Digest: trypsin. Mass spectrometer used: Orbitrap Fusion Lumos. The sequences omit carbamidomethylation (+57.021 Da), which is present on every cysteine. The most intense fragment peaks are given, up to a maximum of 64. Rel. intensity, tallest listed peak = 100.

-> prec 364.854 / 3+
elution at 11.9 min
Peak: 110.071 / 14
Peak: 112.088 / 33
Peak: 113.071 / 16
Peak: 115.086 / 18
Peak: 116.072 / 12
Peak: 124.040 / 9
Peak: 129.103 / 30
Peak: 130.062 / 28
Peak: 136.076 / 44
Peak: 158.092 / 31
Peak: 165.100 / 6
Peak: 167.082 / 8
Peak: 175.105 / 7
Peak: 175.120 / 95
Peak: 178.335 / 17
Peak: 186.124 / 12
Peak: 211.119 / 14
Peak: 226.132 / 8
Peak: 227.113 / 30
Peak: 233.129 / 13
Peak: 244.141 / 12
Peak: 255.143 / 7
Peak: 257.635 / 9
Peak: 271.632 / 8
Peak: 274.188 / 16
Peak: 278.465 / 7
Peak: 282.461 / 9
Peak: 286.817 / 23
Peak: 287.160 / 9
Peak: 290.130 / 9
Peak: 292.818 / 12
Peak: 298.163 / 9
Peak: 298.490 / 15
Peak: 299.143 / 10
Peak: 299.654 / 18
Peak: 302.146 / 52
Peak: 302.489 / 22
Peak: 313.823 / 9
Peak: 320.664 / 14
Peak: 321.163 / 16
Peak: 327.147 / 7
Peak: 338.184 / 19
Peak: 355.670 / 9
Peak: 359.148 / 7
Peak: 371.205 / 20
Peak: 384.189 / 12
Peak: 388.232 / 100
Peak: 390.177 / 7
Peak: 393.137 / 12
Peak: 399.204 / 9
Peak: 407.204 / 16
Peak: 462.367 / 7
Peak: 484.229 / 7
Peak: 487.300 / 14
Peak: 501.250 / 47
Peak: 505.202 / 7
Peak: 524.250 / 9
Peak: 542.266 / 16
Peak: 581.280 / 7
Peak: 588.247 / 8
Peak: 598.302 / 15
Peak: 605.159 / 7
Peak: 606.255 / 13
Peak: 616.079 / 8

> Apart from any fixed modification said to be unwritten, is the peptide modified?
Yes. To report: oxidation on M2.

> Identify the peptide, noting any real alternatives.
GM(ox)KGDTVNVR (confidence 0.99)

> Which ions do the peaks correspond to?
388.232 is y(3) | 175.120 is y(1) | 112.088 is imm. R-NH3 | 158.092 is y(1)-NH3 | 371.205 is y(3)-NH3 | 274.188 is y(2) | 487.300 is y(4) | 606.255 is b(6) | 167.082 is b(3)++ | 588.247 is b(6)-H2O | 390.177 is b(4) | 505.202 is b(5)

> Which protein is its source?
Outer dense fiber protein 2 (ODF2, Q5BJF6), residues 47 to 56.

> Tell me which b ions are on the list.
b3, b4, b5 and b6.

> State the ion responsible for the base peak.
m/z 388.232: y(3), the last 3 residues (NVR), charge 1+.

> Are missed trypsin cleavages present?
1, on the C-terminal side of K3.